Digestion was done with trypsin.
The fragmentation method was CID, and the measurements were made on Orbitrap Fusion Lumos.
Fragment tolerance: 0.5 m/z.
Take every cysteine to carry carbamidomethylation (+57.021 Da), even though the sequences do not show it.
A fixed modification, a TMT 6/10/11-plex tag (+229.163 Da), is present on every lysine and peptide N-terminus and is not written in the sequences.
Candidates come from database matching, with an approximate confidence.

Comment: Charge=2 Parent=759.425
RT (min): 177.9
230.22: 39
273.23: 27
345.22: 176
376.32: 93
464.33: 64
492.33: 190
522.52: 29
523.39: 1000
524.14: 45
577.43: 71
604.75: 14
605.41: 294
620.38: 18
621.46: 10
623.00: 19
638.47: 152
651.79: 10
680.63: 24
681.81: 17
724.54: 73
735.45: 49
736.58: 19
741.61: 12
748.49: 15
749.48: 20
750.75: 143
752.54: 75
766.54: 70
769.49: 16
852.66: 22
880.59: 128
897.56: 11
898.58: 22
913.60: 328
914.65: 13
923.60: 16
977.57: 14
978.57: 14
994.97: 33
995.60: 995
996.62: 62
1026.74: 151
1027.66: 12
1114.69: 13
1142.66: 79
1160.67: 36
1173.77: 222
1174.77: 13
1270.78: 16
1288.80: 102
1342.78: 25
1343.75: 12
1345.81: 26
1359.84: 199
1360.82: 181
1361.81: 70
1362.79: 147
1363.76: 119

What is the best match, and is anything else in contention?
DFLFQDFK (prob. 99%)

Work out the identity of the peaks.
b1 345.22, y1 376.32, a2 464.33, b2 492.33, y2 523.39, a3 577.43, b3 605.41, y3 638.47, a4 724.54, b4-NH3 735.45, b4-NH3 isotope 736.58, y4-H2O 748.49, y4-NH3 749.48, parent-H2O^2 750.75, b4 752.54, y4 766.54, a5 852.66, b5 880.59, y5 913.60, y5 isotope 914.65, b6-H2O 977.57, b6 995.60, b6 isotope 996.62, y6 1026.74, y6 isotope 1027.66, b7 1142.66, y7 1173.77, y7 isotope 1174.77

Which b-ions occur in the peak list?
b1, b2, b3, b4, b5, b6 and b7.

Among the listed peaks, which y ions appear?
y1, y2, y3, y4, y5, y6 and y7.